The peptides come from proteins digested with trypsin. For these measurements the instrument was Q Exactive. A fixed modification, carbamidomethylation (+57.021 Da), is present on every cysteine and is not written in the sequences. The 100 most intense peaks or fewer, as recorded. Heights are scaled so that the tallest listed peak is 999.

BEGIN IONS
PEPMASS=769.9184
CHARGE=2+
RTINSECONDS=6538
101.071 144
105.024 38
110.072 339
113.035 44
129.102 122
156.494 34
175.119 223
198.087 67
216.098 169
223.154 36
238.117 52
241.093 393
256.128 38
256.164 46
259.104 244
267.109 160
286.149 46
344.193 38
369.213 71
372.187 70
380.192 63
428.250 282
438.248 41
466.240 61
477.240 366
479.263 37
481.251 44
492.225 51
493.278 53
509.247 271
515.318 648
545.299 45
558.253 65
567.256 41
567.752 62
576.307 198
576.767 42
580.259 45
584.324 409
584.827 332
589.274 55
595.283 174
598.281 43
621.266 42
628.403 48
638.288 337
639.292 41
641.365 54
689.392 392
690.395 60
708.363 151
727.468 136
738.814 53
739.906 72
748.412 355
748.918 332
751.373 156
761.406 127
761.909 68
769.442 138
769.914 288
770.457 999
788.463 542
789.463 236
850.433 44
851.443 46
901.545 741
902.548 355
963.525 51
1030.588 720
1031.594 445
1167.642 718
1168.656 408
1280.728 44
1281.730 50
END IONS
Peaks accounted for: 175.119: y1, 477.240: y5, 576.307: y6, 689.392: y7, 788.463: y8, 901.545: y9, 1030.588: y10, 1167.642: y11, 584.324: y11++, 1280.728: y12, 259.104: b2, 372.187: b3, 509.247: b4, 638.288: b5, 751.373: b6, 850.433: b7, 963.525: b8, 241.093: b2-H2O, 492.225: b4-NH3, 621.266: b5-NH3, 344.193: a3, 481.251: a4, 761.406: precursor-NH3++, 769.914: precursor++, 267.109: internal-HE, 380.192: internal-IHE, 479.263: internal-HEIV, 493.278: internal-IHEI, 101.071: imm(Q), 110.072: imm(H), 584.827: y11++ iso1, 639.292: b5 iso1, 690.395: y7 iso1, 761.909: precursor-NH3++ iso1, 789.463: y8 iso1, 851.443: b7 iso1, 902.548: y9 iso1, 1031.594: y10 iso1, 1281.730: y12 iso1
Best hit: [Carbamyl]-SQIHEIVLVGGSTR
Certainty: very likely
Modifications: carbamylation on the N-terminus
Elemental formula: C65H111N21O22
Calculated mass: 1537.8213 Da
Bond coverage: 9 of 13
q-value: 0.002
Residues the ladder does not order: S1-Q2, G10-T13